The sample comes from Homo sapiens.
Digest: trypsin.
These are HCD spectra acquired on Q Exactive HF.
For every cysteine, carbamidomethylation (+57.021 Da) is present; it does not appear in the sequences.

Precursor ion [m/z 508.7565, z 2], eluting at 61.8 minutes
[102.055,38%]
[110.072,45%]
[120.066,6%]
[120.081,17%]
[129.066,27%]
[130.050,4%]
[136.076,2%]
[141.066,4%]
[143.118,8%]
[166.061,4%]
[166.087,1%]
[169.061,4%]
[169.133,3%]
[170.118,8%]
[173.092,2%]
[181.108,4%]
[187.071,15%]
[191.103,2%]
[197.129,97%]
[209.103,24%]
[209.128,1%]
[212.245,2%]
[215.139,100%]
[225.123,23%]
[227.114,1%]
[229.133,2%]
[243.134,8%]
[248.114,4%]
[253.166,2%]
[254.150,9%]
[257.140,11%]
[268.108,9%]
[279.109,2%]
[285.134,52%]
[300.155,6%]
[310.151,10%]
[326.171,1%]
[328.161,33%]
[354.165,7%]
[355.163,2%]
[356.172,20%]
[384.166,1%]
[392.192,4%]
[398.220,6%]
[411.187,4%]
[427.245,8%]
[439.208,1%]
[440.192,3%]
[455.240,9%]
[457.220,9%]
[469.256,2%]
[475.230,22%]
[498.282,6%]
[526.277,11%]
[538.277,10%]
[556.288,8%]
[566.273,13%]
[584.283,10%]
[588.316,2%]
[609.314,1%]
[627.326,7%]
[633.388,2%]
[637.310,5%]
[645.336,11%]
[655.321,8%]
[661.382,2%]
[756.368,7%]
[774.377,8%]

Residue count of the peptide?
The peptide has 9 residues.

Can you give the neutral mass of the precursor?
1015.498 Da. Working: subtract the proton mass 1.00728 from the m/z, then multiply by 2.

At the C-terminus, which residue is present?
T, that is, threonine.

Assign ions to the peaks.
102.055 a1; 110.072 immonium H; 120.066 y1; 120.081 immonium F; 169.061 internal EG-H2O; 173.092 y2-H2O; 181.108 internal HA-CO; 187.071 internal EG; 191.103 y2; 209.103 internal HA; 215.139 a2; 225.123 b2-H2O; 243.134 b2; 257.140 internal FH-CO; 285.134 internal FH; 300.155 internal IEG; 310.151 y3-H2O; 328.161 y3; 354.165 b3-H2O; 356.172 internal FHA; 398.220 internal IFH; 411.187 b4-H2O; 455.240 internal GIFH; 457.220 y4-H2O; 469.256 internal IFHA; 475.230 y4; 588.316 y5; 627.326 y6-H2O; 645.336 y6; 756.368 y7-H2O; 774.377 y7

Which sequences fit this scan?
EIEGIFHAT [0.99]

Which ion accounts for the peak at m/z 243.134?
The signal at m/z 243.134 is annotated b2: the first 2 residues (EI), charge 1+.

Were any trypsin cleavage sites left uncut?
No missed sites.